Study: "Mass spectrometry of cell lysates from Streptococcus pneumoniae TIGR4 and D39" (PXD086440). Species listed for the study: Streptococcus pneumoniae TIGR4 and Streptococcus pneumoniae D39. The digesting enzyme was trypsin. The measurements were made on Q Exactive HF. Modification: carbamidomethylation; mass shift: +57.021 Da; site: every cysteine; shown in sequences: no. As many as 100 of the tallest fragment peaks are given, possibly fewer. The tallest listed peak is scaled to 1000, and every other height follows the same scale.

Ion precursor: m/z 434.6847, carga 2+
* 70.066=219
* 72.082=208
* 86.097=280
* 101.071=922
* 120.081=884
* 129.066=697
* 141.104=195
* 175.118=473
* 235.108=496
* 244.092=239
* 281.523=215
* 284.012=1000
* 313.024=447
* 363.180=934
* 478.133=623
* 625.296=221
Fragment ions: 175.118 y1 | 363.180 y3 | 129.066 b2 | 244.092 b3 | 101.071 a2 | 120.081 immonium F
Sequences that fit:
  GADFDGMR (very likely)
Modifications: none
Molecular formula: C35H53N11O13S
Calculated monoisotopic mass: 867.3545 Da
Error: +0.4 ppm
Share of listed intensity explained: 52%
Bond coverage: 4 of 7
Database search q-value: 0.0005
Taxon: Streptococcus pneumoniae
Precursor neutral mass: 867.355 Da